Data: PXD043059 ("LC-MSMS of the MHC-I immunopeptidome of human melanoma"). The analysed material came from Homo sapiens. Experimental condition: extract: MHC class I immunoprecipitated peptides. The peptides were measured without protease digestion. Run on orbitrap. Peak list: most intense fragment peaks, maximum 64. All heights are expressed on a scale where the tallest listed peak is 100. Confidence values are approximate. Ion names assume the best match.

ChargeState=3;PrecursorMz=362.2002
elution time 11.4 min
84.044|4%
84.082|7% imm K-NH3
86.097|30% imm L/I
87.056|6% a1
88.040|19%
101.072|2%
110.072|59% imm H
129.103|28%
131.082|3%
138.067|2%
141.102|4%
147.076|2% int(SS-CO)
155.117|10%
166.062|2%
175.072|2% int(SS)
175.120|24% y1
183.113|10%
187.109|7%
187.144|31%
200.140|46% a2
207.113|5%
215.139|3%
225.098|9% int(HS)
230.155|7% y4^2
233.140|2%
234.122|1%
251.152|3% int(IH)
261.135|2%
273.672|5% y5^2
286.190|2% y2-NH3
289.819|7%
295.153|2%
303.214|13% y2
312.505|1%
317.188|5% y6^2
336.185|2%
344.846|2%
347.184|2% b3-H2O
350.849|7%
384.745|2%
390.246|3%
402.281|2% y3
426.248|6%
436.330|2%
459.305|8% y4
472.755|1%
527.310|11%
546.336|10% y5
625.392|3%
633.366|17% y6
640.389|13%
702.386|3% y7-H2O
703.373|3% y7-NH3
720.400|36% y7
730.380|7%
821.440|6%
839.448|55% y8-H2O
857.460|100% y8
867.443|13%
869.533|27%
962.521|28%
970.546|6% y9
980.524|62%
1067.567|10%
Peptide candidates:
1. NIHSSSGVKR | 99%
Modified residues: none
Precursor error: +0.2 ppm
Share of listed intensity explained: 57%
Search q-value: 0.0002
From protein: DnaJ homolog subfamily C member 2 (DNAJC2, Q99543)
Location: 485-494
Observed mass: 1083.579 Da
Stretches of unproven order: none